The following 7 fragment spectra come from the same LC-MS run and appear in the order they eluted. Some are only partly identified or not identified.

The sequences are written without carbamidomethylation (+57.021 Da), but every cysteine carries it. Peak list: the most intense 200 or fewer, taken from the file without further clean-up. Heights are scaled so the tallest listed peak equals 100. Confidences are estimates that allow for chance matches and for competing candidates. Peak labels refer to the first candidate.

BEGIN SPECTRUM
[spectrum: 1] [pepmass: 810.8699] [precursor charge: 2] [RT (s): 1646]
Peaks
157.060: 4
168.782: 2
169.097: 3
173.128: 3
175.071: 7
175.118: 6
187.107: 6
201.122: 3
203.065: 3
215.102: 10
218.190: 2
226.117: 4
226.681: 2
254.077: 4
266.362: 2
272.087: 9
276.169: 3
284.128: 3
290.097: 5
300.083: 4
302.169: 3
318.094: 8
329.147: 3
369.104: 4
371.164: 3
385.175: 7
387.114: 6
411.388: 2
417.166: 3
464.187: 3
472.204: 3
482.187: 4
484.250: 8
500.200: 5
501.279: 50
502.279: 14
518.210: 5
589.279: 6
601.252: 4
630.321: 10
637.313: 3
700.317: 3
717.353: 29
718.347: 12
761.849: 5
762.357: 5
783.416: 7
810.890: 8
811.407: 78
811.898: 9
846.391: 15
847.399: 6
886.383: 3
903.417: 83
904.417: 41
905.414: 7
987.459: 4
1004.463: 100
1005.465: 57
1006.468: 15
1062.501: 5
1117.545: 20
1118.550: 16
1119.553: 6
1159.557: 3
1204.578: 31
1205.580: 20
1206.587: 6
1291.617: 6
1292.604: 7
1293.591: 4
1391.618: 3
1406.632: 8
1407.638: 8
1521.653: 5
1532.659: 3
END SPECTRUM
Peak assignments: 157.060 is int SS-H2O; 173.128 is int SL-CO; 175.071 is int SS; 175.118 is y1; 187.107 is a2; 201.122 is int SL; 203.065 is int N[Deamidated]S; 215.102 is b2; 226.117 is int PQ; 272.087 is int N[Deamidated]SS-H2O; 276.169 is y2; 290.097 is int N[Deamidated]SS; 300.083 is int DN[Deamidated]S-H2O; 302.169 is int SLT; 318.094 is int DN[Deamidated]S; 417.166 is b4; 484.250 is y4-NH3; 501.279 is y4; 502.279 is y4 13C; 630.321 is y5; 637.313 is y12-H2O++; 700.317 is b7-H2O; 717.353 is y6; 846.391 is y7; 847.399 is y7 13C; 886.383 is b9-H2O; 903.417 is y8; 904.417 is y8 13C; 905.414 is y8 13C2; 1004.463 is y9; 1005.465 is y9 13C; 1006.468 is y9 13C2; 1117.545 is y10; 1118.550 is y10 13C; 1119.553 is y10 13C2; 1204.578 is y11; 1205.580 is y11 13C; 1206.587 is y11 13C2; 1291.617 is y12; 1406.632 is y13; 1407.638 is y13 13C; 1521.653 is y14
Ranked matches:
#1 VDN[Deamidated]SSLTGESEPQTR: leaning

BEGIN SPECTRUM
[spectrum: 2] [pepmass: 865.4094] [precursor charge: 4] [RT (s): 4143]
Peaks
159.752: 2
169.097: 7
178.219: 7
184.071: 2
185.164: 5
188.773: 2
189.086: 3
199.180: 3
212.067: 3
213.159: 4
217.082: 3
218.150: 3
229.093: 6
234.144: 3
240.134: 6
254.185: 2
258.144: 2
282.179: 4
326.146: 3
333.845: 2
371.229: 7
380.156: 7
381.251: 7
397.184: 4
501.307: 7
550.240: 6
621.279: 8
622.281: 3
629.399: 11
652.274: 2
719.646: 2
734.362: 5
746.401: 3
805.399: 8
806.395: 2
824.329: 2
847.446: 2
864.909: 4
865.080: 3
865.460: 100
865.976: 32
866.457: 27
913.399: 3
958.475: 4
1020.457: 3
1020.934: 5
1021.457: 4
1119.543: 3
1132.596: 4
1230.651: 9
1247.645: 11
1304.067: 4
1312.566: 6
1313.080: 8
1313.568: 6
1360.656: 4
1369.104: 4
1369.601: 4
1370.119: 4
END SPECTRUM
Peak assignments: 212.067 is b2-NH3; 229.093 is b2; 282.179 is int PAI; 326.146 is b3; 380.156 is b4-NH3; 381.251 is int PAIV; 397.184 is b4; 550.240 is y4; 621.279 is y5; 622.281 is y5 13C; 734.362 is y6; 805.399 is y7; 806.395 is y7 13C; 1020.934 is y18++; 1304.067 is y24-NH3++; 1312.566 is y24++; 1369.104 is y25++; 1369.601 is y25++ 13C
Ranked matches:
#1 NNPAIVIIGNNGQIHYDHQN[Ammonia-loss]DGASQALASCQR: doubtful
#2 NNPAIVIIGNNGQIHYDHQ[Ammonia-loss]NDGASQALASCQR: doubtful
#3 NNPAIVIIGNNGQIHYDHQNDGASQ[Ammonia-loss]ALASCQR: doubtful
The fragments leave the site open.

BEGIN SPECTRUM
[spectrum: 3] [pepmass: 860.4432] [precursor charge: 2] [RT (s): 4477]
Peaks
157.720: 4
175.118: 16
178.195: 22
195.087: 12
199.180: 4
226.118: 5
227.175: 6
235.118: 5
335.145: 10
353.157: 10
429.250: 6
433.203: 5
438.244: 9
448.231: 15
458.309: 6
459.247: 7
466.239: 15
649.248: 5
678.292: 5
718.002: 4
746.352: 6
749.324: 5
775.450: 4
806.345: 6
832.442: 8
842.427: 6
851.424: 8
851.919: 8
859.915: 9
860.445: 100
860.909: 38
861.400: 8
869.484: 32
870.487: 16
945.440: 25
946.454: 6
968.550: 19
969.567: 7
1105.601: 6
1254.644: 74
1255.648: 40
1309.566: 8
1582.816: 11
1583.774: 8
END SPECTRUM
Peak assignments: 175.118 is y1; 195.087 is b2; 335.145 is b4-H2O; 353.157 is b4; 438.244 is a5; 448.231 is b5-H2O; 466.239 is b5; 775.450 is b8; 860.445 is precursor++; 945.440 is y8; 1254.644 is y11; 1255.648 is y11 13C; 1582.816 is y15
Ranked matches:
#1 HGGTIPIVPTAEFQD[Dehydrated]R: doubtful
#2 HGGTIPIVPT[Dehydrated]AEFQDR: doubtful
The fragments leave the site open.

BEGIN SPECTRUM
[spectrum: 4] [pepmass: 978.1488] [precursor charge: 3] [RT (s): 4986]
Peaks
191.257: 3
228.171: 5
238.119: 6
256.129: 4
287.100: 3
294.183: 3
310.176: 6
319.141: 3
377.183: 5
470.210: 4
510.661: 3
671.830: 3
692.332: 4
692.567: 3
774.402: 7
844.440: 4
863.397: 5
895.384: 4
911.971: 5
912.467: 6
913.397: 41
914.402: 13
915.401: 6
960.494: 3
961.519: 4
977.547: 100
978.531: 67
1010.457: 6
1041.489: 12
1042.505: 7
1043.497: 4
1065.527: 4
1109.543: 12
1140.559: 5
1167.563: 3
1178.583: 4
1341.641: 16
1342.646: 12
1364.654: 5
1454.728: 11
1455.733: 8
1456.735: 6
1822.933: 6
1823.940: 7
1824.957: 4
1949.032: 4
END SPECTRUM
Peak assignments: 228.171 is b2; 238.119 is int GPT-H2O; 256.129 is int GPT; 287.100 is int N[Deamidated]GN; 310.176 is y2; 319.141 is int GNF; 470.210 is y3; 692.332 is b6; 863.397 is b8; 895.384 is y7-H2O; 911.971 is y16++; 912.467 is y16++ 13C; 913.397 is y7; 914.402 is y7 13C; 915.401 is y7 13C2; 961.519 is y17++; 1010.457 is b9; 1041.489 is y8; 1109.543 is b10; 1140.559 is y9; 1341.641 is y11; 1342.646 is y11 13C; 1364.654 is b13; 1454.728 is y12; 1455.733 is y12 13C; 1456.735 is y12 13C2; 1822.933 is y16; 1823.940 is y16 13C; 1824.957 is y16 13C2
Ranked matches:
#1 VKGYEN[Deamidated]GNFVGPTIISNVKPNMTCYK with an M+1 precursor: fairly confident
Protein match: Methylmalonate-semialdehyde/malonate-semialdehyde dehydrogenase [acylating], mitochondrial (ALDH6A1, Q02252)

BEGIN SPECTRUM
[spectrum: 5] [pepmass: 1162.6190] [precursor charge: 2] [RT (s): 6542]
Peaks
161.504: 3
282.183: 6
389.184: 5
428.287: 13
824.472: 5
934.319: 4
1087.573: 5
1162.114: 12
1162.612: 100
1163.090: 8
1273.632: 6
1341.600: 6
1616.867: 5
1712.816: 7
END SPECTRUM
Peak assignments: 282.183 is int LAP; 428.287 is y4; 824.472 is y8; 1087.573 is b10; 1162.114 is precursor++; 1162.612 is precursor++ 13C; 1273.632 is b11
Ranked matches:
#1 RSSVSTIQVEWPEPDLAPAIK with an M+1 precursor: tentative

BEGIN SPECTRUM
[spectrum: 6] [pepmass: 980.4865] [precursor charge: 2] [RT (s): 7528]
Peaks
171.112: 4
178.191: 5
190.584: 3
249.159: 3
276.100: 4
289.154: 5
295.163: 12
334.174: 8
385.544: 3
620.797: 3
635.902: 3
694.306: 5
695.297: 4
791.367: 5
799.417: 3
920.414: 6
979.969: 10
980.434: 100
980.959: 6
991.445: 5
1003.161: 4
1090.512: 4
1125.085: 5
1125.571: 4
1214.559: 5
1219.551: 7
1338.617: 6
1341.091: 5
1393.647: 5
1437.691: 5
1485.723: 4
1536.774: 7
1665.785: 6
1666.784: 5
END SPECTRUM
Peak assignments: 171.112 is b2; 295.163 is y2; 334.174 is b3; 1214.559 is y10; 1338.617 is b12; 1437.691 is b13; 1665.785 is b15; 1666.784 is b15 13C
Ranked matches:
#1 AVYLGELPHDQDVVEYI: fairly confident
Precursor mass error: -2.1 ppm
Protein match: UDP-glucose:glycoprotein glucosyltransferase 1 (UGGT1, Q9NYU2)

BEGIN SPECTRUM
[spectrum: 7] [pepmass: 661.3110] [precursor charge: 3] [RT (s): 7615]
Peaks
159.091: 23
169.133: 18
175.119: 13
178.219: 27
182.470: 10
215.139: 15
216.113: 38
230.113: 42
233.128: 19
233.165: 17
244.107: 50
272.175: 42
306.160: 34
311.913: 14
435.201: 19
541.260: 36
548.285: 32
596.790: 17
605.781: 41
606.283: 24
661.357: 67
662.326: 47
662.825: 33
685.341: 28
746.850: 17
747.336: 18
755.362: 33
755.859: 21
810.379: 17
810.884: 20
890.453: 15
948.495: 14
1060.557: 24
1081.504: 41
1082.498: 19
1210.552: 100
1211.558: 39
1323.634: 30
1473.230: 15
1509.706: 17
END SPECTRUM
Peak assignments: 159.091 is imm. W; 175.119 is y1; 216.113 is a2; 230.113 is int TQ; 244.107 is b2; 306.160 is y2; 435.201 is y3; 541.260 is y9++; 548.285 is y4; 605.781 is y10++; 606.283 is y10++ 13C; 685.341 is y5; 746.850 is y12-NH3++; 755.362 is y12++; 755.859 is y12++ 13C; 810.379 is y13-H2O++; 810.884 is y13-NH3++; 1081.504 is y9; 1082.498 is y9 13C; 1210.552 is y10; 1211.558 is y10 13C; 1323.634 is y11; 1509.706 is y12
Ranked matches:
#1 GWTQWIEGD[Dehydrated]ELHLEMR: leaning
#2 GWTQWIEGDE[Dehydrated]LHLEMR: doubtful
The fragments leave the site open.
Protein match: Retinol-binding protein 1 (RBP1, P09455)

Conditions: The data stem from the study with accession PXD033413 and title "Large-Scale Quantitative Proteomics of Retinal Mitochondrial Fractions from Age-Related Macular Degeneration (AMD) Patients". The specimen is from Homo sapiens. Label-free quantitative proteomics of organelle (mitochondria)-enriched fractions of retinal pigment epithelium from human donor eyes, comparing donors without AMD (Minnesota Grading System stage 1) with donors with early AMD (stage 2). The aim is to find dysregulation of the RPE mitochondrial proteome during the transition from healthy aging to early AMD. Recorded for this sample: material: retinal pigment epithelium, organelle-enriched fraction; clinical group: no AMD (Minnesota Grading System stage 1). The peptides result from digestion with trypsin. Spectra from Orbitrap Fusion Lumos.